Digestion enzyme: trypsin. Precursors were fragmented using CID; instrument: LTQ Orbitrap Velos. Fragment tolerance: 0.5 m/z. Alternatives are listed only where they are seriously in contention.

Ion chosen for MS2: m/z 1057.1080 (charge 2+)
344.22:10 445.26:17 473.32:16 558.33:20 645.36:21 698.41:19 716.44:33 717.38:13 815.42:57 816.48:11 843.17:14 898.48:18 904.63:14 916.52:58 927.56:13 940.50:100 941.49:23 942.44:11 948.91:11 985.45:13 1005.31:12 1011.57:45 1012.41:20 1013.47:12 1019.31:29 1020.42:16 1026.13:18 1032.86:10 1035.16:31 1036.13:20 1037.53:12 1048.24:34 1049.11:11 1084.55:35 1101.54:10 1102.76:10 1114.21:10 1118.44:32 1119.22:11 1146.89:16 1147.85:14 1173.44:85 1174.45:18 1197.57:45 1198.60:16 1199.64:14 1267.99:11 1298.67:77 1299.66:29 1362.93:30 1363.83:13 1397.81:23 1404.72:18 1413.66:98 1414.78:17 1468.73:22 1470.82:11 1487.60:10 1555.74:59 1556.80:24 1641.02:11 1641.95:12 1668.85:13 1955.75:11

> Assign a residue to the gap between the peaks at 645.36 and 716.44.
Delta = 71.08; match: alanine (A) (residue mass 71.04).

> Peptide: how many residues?
Number of residues: 19.

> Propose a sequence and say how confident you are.
* (tmt)-NTISAVTWAPAAVLGTVGR	0.99

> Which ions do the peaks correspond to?
344.22,b_1
445.26,b_2
558.33,b_3
645.36,b_4
698.41,b_5-18
716.44,b_5
717.38,b_5+i
815.42,b_6
816.48,b_6+i
898.48,b_7-18
916.52,b_7
940.50,y_10
941.49,y_10+i
1011.57,y_11
1012.41,y_11+i
1048.24,parent-18^2
1084.55,b_8-18
1197.57,y_12
1198.60,y_12+i
1298.67,y_13
1299.66,y_13+i
1397.81,y_14
1468.73,y_15
1555.74,y_16
1556.80,y_16+i
1668.85,y_17

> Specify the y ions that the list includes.
y10, y11, y12, y13, y14, y15, y16 and y17.

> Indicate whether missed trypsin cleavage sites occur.
Count: 0.

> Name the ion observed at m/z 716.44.
m/z: 716.44 | Ion: b_5 | Description: the first 5 residues (NTISA), charge 1+